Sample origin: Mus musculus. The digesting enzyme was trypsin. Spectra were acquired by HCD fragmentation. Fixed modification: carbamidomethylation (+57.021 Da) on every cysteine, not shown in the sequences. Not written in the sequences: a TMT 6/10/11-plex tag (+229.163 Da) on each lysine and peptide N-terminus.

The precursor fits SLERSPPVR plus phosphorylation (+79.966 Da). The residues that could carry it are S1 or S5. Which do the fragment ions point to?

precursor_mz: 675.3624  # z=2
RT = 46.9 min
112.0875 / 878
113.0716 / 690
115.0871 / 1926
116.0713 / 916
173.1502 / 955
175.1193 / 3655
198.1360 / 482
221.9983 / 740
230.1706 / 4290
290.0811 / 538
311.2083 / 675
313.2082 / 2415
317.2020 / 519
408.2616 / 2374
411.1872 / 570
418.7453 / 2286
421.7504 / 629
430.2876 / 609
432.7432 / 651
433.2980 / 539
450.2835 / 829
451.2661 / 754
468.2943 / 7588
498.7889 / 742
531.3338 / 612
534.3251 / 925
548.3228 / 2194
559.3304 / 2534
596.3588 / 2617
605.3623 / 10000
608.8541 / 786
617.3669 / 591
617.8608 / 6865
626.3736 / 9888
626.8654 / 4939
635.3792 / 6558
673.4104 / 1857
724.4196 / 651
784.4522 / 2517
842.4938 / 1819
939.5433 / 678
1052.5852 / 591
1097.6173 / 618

b1 at 317.2020, b2 at 430.2876 and b3 at 559.3304 can be matched with the modification on S5, but not with it on S1. S5 carries the modification: SLERS(ph)PPVR.

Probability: 99%
Peak annotations:
* 112.09 = Imm-R-NH3
* 175.12 = y1
* 230.17 = intact tag
* 317.20 = b1
* 430.29 = b2
* 450.28 = y4-H2O
* 451.27 = y4-NH3
* 468.29 = y4
* 531.33 = a3
* 559.33 = b3
* 626.37 = parent-H3PO4^2
* 784.45 = b5-H3PO4